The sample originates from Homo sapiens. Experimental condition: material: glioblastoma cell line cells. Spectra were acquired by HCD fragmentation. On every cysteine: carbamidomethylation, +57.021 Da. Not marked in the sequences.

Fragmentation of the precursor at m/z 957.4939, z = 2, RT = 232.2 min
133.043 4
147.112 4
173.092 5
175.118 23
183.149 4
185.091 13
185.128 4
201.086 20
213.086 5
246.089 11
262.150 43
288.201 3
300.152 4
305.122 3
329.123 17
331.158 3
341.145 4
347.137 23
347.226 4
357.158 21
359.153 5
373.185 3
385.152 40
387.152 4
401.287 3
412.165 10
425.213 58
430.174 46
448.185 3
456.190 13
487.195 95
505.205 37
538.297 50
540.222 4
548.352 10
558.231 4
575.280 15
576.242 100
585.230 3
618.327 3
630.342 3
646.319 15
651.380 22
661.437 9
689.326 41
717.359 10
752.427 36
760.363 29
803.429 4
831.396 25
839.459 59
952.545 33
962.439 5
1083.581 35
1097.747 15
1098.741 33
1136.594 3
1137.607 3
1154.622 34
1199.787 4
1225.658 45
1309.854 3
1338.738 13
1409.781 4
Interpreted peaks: 175.118 y1 +R, 262.150 y2 +S, 425.213 y3 +Y, 538.297 y4 +L, 651.380 y5 +I, 752.427 y6 +T, 839.459 y7 +S, 952.545 y8 +L, 1083.581 y9 +M, 1154.622 y10 +A, 1225.658 y11 +A, 1338.738 y12 +I, 1409.781 y13 +A, 246.089 b2 +(carb)-AM, 347.137 b3 +T, 448.185 b4 +T, 505.205 b5 +G, 576.242 b6 +A, 689.326 b7 +I, 760.363 b8 +A, 831.396 b9 +A, 962.439 b10 +M, 329.123 b3-H2O, 430.174 b4-H2O, 487.195 b5-H2O, 558.231 b6-H2O, 185.128 AI internal, 331.158 TTGA internal
Peptide: (carb)-AMTTGAIAAMLSTILYSR - almost certain, 99%
Modifications: carbamylation on the N-terminus; Backbone bonds with an ion: 16 of 17; Protein's organism: Homo sapiens; Observed mass: 1912.973 Da; Order not fixed by the main ion series: A1-M2